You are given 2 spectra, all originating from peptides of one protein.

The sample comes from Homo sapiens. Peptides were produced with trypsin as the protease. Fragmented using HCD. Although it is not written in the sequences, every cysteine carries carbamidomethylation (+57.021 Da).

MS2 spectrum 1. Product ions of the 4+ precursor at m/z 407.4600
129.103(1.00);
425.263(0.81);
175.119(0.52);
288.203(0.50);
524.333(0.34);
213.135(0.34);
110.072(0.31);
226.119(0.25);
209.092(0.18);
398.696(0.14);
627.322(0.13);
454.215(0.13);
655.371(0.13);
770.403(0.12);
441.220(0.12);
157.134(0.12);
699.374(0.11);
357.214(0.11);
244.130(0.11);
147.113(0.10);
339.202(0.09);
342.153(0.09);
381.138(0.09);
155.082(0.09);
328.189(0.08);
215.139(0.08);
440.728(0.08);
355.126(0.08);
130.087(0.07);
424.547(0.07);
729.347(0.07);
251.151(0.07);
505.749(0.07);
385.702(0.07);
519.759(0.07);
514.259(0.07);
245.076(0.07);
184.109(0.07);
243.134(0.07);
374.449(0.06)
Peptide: DKIKDEQDMVHIR - fairly confident
Fragment ions: 175.12 y1, 288.20 y2, 425.26 y3, 213.14 y3^2, 524.33 y4, 655.37 y5, 328.19 y5^2, 770.40 y6, 385.70 y6^2, 514.26 y8^2, 244.13 b2, 357.21 b3, 440.73 y7-H2O^2, 441.22 y7-NH3^2, 226.12 b2-H2O, 339.20 b3-H2O, 245.08 internal DE, 251.15 internal HI, 110.07 immonium H

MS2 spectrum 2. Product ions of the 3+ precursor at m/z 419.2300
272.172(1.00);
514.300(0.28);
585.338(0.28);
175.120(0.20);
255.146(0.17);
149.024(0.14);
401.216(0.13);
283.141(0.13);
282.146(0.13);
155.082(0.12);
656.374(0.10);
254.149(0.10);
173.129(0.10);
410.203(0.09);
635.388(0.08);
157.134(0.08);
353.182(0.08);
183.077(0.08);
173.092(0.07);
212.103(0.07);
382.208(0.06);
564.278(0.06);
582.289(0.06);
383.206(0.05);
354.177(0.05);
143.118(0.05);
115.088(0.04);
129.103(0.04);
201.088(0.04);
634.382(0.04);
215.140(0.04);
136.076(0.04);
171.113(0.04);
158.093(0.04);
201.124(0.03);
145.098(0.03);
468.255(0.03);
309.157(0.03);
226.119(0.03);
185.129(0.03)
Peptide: EAVAGATAALEPR - fairly confident
Fragment ions: 175.12 y1, 272.17 y2, 401.22 y3, 514.30 y4, 585.34 y5, 656.37 y6, 201.09 b2, 158.09 y1-NH3, 255.15 y2-NH3, 383.21 y3-H2O, 183.08 b2-H2O, 282.15 b3-H2O, 353.18 b4-H2O, 410.20 b5-H2O, 582.29 b7-H2O, 173.09 a2, 143.12 internal AV-CO, 157.13 internal AL-CO, 171.11 internal AV, 185.13 internal AL

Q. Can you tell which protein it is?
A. NUAK family SNF1-like kinase 1 (NUAK1, O60285).

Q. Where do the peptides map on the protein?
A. EAVAGATAALEPR (25-37), DKIKDEQDMVHIR (89-101).

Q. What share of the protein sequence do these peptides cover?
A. They cover 4% of the protein, 26 of its 661 residues.